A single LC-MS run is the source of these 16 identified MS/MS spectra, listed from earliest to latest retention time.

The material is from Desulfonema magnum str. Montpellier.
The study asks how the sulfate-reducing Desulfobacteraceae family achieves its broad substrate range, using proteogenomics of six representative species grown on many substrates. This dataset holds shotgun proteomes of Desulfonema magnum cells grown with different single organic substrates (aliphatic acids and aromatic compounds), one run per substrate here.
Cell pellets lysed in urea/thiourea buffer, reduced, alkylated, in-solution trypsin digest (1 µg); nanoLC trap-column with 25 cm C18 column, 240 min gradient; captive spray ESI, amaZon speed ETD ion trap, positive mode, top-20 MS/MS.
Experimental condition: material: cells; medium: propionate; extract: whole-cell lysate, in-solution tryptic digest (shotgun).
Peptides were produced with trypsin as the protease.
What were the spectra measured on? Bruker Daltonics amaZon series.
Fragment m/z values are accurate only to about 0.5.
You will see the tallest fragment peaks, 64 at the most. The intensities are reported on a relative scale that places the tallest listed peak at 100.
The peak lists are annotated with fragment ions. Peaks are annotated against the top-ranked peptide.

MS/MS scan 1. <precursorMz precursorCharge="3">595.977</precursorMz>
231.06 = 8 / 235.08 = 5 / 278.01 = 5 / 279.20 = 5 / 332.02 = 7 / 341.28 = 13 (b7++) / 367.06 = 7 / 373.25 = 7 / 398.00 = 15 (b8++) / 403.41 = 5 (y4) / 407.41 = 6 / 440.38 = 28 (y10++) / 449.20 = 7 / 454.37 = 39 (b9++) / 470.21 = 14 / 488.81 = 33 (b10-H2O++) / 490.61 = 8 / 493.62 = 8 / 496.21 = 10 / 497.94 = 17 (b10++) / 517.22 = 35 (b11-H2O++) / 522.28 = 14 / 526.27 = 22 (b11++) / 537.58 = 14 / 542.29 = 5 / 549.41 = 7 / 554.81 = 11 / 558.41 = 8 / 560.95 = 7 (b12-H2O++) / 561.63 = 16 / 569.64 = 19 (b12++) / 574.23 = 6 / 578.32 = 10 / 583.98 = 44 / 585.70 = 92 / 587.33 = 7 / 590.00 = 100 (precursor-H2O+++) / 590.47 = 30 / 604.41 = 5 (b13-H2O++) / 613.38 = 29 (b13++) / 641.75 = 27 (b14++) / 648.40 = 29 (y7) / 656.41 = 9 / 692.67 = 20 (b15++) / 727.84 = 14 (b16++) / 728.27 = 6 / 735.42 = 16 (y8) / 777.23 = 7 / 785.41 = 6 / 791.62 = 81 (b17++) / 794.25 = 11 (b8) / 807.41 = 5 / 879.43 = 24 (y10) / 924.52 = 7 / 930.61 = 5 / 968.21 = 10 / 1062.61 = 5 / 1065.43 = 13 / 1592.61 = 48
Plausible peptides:
1. RMGHAGAIISGSSGTAQGK (confidence 0.99)
Chemical formula: C72H124N26O25S; From protein: Succinate--CoA ligase [ADP-forming] subunit alpha (sucD2, A0A975GRA7); Residues whose order the peaks leave open: R1-A7, G18-K19

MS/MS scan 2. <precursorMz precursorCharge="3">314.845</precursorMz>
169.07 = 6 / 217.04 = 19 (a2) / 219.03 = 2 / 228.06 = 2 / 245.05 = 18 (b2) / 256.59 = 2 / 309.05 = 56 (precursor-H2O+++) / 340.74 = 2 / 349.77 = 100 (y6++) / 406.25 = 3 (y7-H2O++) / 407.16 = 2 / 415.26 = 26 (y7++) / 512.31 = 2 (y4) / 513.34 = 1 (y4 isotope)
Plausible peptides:
1. LMSVSHIR (confidence 0.90)
Chemical formula: C40H71N13O11S; From protein: Sulfite reductase, dissimilatory-type, subunit beta (dsrB, A0A975GSN7); Residues whose order the peaks leave open: S3-V4, S5-R8

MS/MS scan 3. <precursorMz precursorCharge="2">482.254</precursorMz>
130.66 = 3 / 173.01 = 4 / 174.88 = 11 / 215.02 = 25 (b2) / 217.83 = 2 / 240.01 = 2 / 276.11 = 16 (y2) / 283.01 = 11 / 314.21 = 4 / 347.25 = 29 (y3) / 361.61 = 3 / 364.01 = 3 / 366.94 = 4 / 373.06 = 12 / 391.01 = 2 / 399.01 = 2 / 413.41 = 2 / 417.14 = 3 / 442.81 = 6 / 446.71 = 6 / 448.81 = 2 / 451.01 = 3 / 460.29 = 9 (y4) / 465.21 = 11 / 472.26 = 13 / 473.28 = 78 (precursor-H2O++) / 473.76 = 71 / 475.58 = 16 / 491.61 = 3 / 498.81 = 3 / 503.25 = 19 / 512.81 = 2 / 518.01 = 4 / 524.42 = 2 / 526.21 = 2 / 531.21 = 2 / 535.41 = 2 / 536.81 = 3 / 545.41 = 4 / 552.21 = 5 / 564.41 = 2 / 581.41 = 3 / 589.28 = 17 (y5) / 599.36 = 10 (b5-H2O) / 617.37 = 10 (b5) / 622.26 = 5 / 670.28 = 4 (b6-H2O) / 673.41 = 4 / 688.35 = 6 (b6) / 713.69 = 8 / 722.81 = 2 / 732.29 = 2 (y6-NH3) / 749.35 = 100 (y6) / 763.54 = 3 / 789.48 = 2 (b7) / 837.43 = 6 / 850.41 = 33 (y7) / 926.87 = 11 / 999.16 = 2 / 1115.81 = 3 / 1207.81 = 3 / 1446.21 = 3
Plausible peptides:
1. ITC[Carbamidomethyl]EIATR (confidence 0.99)
Chemical formula: C39H70N12O14S; From protein: nitrate reductase (cytochrome) (dnm_034450, A0A975BKU2); Residues whose order the peaks leave open: none

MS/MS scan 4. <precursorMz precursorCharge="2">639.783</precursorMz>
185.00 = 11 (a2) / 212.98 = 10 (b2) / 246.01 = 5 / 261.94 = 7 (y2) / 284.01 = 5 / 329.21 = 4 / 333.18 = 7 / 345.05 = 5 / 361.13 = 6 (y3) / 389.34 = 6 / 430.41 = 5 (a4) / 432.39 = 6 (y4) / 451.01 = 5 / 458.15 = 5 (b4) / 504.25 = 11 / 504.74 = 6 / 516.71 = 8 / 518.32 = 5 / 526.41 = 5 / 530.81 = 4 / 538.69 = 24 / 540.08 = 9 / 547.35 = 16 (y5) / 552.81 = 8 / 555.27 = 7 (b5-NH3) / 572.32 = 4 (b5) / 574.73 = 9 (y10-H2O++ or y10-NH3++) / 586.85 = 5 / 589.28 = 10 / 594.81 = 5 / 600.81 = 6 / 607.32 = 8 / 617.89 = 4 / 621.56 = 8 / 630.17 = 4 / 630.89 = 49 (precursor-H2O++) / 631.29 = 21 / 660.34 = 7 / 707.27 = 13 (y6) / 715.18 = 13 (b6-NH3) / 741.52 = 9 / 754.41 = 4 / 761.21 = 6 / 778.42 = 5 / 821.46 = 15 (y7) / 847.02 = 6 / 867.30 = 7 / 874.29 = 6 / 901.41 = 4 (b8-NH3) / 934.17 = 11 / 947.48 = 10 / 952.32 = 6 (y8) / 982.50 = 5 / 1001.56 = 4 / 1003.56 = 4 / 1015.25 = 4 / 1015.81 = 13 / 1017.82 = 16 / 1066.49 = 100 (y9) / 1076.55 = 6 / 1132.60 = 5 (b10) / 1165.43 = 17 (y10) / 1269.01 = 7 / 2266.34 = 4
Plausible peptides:
1. IVNMNC[Carbamidomethyl]DAVDK (confidence 0.99)
Chemical formula: C51H87N15O19S2; From protein: Pyruvate:ferredoxin oxidoreductase (por1, A0A975BMI6); Residues whose order the peaks leave open: none

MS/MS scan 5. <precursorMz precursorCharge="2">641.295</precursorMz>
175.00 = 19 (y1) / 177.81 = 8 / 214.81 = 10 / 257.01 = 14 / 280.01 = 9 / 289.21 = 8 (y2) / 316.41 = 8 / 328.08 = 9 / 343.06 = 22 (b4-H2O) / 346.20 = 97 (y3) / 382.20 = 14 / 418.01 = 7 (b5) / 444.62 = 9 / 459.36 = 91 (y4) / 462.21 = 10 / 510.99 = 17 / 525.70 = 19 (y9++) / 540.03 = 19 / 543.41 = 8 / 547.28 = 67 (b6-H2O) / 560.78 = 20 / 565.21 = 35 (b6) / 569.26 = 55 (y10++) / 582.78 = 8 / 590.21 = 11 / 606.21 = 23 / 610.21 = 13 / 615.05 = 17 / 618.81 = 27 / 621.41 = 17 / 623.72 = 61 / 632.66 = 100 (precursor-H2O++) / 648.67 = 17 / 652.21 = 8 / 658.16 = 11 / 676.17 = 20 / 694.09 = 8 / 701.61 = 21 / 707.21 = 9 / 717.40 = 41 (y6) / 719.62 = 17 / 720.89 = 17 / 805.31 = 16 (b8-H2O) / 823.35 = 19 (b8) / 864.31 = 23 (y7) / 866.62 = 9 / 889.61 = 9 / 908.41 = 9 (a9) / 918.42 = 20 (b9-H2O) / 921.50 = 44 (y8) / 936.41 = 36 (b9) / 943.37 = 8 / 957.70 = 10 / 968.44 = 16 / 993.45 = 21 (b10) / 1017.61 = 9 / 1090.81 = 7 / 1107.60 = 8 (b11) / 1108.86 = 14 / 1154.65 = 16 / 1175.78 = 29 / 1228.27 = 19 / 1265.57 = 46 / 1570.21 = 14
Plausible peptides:
1. SGSEGFEEIGNR (confidence 0.99)
Chemical formula: C52H80N16O22; From protein: HTH domain-containing protein, Cro/C1-type (dnm_037060, A0A975GNE3); Residues whose order the peaks leave open: S1-G2

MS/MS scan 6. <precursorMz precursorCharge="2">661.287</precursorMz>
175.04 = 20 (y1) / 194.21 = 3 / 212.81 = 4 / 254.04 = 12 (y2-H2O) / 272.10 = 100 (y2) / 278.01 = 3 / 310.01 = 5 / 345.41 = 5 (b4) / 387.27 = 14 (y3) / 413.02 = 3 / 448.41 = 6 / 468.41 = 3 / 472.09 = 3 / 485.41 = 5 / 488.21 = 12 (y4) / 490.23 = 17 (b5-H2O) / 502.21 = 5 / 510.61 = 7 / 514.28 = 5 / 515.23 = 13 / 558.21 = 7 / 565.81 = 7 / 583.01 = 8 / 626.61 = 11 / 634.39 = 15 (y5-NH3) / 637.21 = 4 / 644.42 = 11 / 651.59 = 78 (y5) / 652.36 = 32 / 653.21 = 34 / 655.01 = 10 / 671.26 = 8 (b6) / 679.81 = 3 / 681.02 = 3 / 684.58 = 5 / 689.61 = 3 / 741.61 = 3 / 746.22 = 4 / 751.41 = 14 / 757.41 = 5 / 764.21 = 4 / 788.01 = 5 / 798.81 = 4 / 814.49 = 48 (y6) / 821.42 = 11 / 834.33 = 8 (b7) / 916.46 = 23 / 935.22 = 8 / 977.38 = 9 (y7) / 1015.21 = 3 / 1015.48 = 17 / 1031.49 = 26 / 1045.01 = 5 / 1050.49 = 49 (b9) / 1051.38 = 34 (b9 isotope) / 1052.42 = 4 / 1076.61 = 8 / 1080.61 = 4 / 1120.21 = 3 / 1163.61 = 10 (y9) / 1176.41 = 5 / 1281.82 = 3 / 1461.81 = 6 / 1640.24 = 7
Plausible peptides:
1. GTGEYYYTDPR (confidence 0.99)
Chemical formula: C59H80N14O21; From protein: Pyruvate carboxyltransferase family protein (dnm_037070, A0A975GP93); Residues whose order the peaks leave open: G1-T2, G3-E4

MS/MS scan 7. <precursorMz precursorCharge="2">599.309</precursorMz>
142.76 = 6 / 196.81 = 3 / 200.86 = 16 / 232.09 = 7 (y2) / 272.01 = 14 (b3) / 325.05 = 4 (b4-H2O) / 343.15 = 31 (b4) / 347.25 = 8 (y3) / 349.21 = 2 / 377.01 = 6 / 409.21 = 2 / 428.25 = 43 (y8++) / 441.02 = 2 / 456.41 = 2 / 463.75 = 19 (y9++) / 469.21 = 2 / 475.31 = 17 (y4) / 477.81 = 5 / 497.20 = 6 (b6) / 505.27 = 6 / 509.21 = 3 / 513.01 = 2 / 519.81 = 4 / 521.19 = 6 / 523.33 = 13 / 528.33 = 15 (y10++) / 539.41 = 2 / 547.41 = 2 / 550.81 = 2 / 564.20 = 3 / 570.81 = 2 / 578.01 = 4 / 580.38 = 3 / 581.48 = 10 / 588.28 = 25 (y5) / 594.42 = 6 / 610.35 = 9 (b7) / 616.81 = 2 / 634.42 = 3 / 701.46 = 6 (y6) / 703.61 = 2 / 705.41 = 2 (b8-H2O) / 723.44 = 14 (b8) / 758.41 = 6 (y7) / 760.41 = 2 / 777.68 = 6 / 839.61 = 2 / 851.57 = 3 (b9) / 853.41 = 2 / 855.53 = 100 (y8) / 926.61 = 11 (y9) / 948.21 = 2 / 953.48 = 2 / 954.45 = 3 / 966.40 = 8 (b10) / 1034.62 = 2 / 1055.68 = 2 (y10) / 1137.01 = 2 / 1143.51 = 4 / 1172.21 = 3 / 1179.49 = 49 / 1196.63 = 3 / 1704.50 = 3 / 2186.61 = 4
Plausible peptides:
1. AAEAPGLLQDGR (confidence 0.99)
Chemical formula: C50H84N16O18; From protein: TRAP transporter, receptor protein (dnm_038020, A0A975GNH2); Residues whose order the peaks leave open: G11-R12

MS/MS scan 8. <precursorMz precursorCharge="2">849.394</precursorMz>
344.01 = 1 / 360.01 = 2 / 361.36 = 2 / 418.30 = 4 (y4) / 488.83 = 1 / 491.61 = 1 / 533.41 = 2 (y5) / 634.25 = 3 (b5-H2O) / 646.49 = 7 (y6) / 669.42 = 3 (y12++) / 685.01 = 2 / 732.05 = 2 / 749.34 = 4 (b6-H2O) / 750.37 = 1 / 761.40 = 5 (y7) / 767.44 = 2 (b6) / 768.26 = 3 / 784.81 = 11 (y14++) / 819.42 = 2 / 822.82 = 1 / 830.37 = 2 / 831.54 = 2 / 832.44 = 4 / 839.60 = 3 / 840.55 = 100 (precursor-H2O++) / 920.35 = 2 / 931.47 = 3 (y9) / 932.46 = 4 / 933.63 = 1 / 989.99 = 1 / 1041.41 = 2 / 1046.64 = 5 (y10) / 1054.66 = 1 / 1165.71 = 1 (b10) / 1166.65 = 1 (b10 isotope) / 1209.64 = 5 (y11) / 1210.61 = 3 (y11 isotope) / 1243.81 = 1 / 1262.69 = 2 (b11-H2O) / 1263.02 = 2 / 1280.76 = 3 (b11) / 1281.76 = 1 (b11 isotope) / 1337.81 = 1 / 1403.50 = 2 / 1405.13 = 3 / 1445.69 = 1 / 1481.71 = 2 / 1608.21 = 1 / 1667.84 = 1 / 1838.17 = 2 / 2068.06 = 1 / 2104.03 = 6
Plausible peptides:
1. EAC[Carbamidomethyl]KYDAVDLDAEAK (confidence 0.99)
Chemical formula: C71H112N18O28S; From protein: Quinone interacting membrane bound oxidoreductase, subunit A (qmoA, A0A975BUM0); Residues whose order the peaks leave open: A2-C3, A7-V8, A12-K15

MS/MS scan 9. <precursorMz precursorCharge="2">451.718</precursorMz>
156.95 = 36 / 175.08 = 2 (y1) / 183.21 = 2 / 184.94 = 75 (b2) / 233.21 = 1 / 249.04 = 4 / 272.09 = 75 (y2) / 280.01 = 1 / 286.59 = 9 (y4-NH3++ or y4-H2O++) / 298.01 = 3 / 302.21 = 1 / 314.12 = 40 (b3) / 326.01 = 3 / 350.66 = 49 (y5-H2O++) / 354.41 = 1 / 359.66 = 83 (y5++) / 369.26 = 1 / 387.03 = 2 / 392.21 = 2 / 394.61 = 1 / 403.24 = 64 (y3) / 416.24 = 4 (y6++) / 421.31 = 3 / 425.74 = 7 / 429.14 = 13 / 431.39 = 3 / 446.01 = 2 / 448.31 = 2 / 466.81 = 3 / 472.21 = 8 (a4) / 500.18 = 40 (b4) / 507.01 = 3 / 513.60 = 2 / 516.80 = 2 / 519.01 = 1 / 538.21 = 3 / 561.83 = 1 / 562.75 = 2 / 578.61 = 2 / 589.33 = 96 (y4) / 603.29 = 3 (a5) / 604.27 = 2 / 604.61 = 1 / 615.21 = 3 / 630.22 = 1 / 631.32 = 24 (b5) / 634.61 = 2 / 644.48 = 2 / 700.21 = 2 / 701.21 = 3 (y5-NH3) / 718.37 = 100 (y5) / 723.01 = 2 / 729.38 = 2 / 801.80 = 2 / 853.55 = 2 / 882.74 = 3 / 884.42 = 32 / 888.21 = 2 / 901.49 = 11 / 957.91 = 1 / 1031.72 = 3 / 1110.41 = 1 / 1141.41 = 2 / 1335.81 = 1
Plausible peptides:
1. ALEWMPR (confidence 0.99)
Chemical formula: C41H63N11O10S; From protein: 6-oxocyclohex-1-ene-1-carbonyl-CoA hydratase (oah, A0A975BRH0); Residues whose order the peaks leave open: none

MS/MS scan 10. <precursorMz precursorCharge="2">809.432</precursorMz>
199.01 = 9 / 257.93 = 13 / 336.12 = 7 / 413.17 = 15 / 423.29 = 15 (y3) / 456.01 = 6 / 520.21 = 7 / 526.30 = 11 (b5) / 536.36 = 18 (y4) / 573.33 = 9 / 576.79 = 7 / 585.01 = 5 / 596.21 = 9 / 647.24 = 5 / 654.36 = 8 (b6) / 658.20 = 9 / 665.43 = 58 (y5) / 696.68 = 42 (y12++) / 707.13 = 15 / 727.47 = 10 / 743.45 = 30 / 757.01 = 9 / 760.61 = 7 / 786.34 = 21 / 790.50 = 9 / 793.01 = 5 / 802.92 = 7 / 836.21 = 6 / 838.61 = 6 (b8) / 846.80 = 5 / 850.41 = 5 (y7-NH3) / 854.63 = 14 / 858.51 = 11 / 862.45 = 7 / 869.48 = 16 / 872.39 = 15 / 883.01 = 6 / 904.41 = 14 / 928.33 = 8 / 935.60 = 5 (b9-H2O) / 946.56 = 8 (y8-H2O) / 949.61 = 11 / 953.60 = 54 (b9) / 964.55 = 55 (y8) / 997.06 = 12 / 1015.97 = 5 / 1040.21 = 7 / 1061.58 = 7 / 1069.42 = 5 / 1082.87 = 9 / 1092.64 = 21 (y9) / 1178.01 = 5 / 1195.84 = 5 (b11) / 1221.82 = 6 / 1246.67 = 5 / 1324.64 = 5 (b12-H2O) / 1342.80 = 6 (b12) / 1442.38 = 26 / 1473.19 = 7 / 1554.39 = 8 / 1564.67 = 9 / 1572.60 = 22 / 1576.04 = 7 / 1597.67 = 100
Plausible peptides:
1. LLIGEKPSDELFEK (confidence 0.99)
Chemical formula: C74H120N16O24; From protein: 4-hydroxybenzoyl-CoA reductase, beta subunit (hcrB, A0A975BX01); Residues whose order the peaks leave open: I3-E5, P7-S8, E13-K14

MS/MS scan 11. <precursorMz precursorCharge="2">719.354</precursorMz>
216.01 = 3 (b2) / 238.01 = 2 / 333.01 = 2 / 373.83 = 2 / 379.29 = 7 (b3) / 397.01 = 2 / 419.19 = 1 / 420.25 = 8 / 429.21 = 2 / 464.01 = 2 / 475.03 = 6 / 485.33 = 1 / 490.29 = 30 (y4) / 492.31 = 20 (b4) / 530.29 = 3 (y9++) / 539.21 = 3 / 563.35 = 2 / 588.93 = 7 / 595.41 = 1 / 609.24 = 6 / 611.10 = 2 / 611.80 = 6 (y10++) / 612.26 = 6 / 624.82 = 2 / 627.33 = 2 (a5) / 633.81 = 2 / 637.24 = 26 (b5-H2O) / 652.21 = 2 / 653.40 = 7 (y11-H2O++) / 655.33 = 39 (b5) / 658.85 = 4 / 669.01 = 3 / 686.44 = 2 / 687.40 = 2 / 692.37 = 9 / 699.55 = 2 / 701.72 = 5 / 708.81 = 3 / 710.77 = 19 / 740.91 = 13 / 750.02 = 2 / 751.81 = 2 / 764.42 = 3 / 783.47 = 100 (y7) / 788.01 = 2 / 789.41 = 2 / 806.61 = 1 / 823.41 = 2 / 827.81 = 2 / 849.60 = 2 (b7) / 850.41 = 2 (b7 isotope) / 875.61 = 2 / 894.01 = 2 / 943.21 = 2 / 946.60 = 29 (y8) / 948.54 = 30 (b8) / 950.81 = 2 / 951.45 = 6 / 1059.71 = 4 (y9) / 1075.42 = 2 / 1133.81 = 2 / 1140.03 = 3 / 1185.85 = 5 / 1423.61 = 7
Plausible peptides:
1. NTYIYPPVPSMR (confidence 0.99)
Chemical formula: C66H100N16O18S; From protein: methylmalonyl-CoA mutase (sbm, A0A975BQT2); Residues whose order the peaks leave open: N1-T2, P9-R12

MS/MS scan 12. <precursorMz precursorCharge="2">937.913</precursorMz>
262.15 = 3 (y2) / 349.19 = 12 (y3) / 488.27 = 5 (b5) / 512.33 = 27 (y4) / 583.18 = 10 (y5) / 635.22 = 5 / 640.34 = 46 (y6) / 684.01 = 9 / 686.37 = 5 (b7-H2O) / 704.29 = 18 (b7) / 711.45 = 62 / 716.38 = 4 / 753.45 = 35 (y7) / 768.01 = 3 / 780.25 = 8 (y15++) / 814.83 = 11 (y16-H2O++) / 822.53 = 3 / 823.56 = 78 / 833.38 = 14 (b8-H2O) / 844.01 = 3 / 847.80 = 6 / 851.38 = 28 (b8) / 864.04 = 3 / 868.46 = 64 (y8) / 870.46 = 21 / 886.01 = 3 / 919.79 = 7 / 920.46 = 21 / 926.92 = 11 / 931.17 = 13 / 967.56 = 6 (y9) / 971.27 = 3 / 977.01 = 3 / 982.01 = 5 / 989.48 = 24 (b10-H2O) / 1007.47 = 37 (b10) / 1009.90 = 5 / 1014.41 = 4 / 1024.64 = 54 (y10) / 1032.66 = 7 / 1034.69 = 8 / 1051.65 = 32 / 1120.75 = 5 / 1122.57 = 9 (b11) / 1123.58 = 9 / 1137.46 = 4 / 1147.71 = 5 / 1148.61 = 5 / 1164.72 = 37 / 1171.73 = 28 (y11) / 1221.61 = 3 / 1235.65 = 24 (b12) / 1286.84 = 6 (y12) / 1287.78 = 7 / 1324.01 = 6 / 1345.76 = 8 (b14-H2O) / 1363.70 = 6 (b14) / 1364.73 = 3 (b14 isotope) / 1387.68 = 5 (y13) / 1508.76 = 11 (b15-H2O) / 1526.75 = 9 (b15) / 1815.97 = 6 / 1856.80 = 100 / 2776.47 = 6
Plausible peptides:
1. VESGDTDFGVDLGAYSSR (confidence 0.99)
Chemical formula: C79H119N21O32; From protein: 4-hydroxybenzoyl-CoA reductase, alpha subunit (hcrA, A0A975BW57); Residues whose order the peaks leave open: V1-S3, G4-D5, S17-R18

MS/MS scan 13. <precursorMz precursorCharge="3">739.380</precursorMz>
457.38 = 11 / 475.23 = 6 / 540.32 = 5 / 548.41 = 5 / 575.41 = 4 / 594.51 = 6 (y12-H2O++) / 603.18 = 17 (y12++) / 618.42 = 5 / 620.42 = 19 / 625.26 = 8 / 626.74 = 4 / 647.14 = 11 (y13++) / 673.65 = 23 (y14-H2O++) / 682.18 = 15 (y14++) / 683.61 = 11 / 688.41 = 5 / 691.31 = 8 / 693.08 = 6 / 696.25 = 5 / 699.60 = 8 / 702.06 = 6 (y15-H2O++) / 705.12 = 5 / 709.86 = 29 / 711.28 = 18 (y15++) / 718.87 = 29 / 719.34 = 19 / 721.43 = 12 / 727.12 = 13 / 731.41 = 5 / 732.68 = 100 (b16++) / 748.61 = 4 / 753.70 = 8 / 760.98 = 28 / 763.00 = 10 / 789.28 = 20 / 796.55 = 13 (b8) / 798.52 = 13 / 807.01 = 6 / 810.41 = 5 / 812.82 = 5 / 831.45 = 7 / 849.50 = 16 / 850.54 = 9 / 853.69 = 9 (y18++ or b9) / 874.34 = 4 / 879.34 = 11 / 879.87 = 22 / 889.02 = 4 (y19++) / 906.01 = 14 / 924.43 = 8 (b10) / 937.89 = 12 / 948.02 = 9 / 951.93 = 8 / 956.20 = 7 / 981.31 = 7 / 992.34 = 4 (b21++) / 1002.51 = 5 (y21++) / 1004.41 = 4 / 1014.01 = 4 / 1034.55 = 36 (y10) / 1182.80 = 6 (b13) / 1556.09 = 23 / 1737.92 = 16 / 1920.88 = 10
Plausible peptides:
1. IVNIASVVGASGNPGQANYVASK (confidence 0.90)
Chemical formula: C96H158N28O32; From protein: 3-oxoacyl-[acyl-carrier-protein] reductase (fabG, A0A975GUB5); Residues whose order the peaks leave open: I1-V2, N3-I4, A5-V8, G12-N13, P14-Q16, A17-A21, S22-K23

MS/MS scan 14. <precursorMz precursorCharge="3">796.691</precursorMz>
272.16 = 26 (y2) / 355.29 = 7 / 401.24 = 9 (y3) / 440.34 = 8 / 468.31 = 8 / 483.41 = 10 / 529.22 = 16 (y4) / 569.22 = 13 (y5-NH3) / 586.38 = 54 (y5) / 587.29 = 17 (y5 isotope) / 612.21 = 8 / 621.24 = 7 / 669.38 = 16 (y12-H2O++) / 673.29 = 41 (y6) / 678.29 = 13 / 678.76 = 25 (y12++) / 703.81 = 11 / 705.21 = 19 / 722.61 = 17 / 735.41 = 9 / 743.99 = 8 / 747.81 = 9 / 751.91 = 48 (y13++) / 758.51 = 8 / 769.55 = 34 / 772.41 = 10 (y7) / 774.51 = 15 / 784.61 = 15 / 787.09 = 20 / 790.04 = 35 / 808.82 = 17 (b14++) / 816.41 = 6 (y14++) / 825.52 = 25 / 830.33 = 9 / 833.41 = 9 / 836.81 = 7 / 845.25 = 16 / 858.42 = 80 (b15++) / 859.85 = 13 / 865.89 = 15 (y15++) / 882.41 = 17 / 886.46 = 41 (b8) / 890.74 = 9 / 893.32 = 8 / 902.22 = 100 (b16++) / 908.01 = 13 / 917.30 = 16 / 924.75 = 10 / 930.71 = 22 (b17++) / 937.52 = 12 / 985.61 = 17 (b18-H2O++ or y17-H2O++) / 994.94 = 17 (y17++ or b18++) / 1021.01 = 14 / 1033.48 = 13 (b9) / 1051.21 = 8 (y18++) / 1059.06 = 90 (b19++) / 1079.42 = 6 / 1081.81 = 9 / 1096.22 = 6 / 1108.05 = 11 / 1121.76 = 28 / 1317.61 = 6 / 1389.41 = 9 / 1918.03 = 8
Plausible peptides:
1. GDDLEKVEFPEEIDVSGQEPR (confidence 0.99)
Chemical formula: C102H158N26O40; From protein: 4Fe-4S dicluster domain-containing protein (dnm_036620, A0A975GP77); Residues whose order the peaks leave open: G1-D3, L4-K6, P10-D14, P20-R21

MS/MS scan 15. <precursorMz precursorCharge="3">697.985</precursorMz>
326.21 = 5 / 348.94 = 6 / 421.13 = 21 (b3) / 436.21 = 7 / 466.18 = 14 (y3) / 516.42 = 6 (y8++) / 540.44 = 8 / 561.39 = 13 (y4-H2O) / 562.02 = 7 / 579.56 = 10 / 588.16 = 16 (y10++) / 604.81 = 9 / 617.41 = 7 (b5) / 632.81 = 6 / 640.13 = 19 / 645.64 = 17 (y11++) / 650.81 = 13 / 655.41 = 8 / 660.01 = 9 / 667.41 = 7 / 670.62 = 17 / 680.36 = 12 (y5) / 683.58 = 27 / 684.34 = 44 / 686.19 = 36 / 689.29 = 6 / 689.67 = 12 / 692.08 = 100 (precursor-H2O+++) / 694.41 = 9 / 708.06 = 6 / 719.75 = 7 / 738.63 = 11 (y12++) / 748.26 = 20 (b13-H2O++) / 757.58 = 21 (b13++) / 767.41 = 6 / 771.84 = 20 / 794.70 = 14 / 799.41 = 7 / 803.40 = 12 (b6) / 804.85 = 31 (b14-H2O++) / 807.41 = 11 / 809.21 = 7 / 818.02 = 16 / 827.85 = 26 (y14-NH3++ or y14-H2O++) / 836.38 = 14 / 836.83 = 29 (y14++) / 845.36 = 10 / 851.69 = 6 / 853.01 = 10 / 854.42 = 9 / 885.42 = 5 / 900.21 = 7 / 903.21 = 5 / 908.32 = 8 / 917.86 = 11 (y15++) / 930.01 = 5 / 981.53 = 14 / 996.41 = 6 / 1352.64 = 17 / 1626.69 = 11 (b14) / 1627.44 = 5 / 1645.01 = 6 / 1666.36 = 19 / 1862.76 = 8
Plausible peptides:
1. AWYPVWNSGSTYTLC[Carbamidomethyl]MR (confidence 0.99)
Chemical formula: C95H134N24O26S2; Residues whose order the peaks leave open: A1-W2, P4-V5, S8-G9, S10-Y12, C15-R17

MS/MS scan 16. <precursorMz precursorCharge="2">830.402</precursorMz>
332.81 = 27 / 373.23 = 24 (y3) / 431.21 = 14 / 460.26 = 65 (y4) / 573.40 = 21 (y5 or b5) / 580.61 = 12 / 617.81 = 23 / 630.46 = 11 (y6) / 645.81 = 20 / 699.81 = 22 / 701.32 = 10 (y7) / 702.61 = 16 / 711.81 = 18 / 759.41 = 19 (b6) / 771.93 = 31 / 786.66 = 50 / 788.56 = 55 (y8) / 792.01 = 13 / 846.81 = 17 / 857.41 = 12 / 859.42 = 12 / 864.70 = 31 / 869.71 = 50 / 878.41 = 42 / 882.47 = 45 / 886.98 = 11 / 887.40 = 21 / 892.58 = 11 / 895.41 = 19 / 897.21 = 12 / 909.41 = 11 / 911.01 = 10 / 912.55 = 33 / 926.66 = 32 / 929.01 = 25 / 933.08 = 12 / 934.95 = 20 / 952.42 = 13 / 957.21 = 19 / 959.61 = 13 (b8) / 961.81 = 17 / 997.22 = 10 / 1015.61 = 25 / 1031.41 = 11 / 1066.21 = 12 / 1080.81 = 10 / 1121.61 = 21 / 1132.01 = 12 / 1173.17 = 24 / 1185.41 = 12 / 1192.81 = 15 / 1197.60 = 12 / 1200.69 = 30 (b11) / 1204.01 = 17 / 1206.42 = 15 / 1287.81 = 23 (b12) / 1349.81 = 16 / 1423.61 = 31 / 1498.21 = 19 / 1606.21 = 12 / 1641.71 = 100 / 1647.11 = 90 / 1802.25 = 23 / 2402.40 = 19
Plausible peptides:
1. NVMLDWLSAGLSPEK (confidence 0.90)
Chemical formula: C74H118N18O23S; From protein: Tryptophan--tRNA ligase (trpS, A0A975BRV1); Residues whose order the peaks leave open: N1-W6, G10-L11, P13-K15